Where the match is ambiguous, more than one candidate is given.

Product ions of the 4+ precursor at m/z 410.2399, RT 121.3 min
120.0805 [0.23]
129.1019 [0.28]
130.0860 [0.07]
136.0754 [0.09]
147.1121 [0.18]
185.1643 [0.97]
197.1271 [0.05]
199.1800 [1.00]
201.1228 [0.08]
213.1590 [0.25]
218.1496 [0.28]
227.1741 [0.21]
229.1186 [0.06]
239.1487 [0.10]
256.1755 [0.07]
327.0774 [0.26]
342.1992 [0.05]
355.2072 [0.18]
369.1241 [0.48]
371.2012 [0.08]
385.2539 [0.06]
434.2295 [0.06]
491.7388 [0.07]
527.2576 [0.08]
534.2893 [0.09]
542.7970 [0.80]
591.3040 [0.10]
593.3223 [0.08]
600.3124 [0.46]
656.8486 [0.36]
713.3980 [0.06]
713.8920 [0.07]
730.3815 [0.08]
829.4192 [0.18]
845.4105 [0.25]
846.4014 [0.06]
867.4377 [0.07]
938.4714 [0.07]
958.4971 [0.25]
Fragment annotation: 120.08 (imm. F), 129.10 (y1-H2O+), 130.09 (y1-NH3+), 147.11 (y1+), 185.16 (a2+), 199.18 (int(LL-CO)), 201.12 (y2-NH3+), 213.16 (b2+), 218.15 (y2+), 227.17 (int(LL)), 229.12 (int(LD)), 256.18 (int(VR)), 342.20 (int(LLD)), 355.21 (y3+), 371.20 (int(DVR)), 534.29 (y9-NH3++), 542.80 (y9++), 591.30 (y10-H2O++), 600.31 (y10++), 656.85 (y11++), 713.40 (y12++), 829.42 (y7+)
Candidate peptides: {"VLLLDVRPFTEHAK": "99%"}
Modifications: none
Molecular formula: C76H124N20O20
Monoisotopic mass: 1636.9301 Da
Mass error: +0.3 ppm
Explained intensity: 74%
Cleavages seen: 8 of 13
Residues whose order the peaks leave open: V1-L2, V6-R7, P8-E11

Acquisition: The sample was prepared from Saccharomyces cerevisiae. The study tests an affinity resin built from a high-affinity ubiquitin-binding domain (OtUBD) for enriching ubiquitylated proteins from budding yeast lysates. One experiment compares OtUBD resin with a control resin under native and denaturing lysis. A second compares OtUBD-enriched ubiquitylomes of wild-type yeast with E3 ligase deletion strains (bre1Δ, pib1Δ) by label-free quantitation. Experimental condition: material: whole cell lysate, affinity pulldown eluate; medium: YPD; time: mid-exponential phase. The proteins underwent trypsin digestion. Spectra from Q Exactive.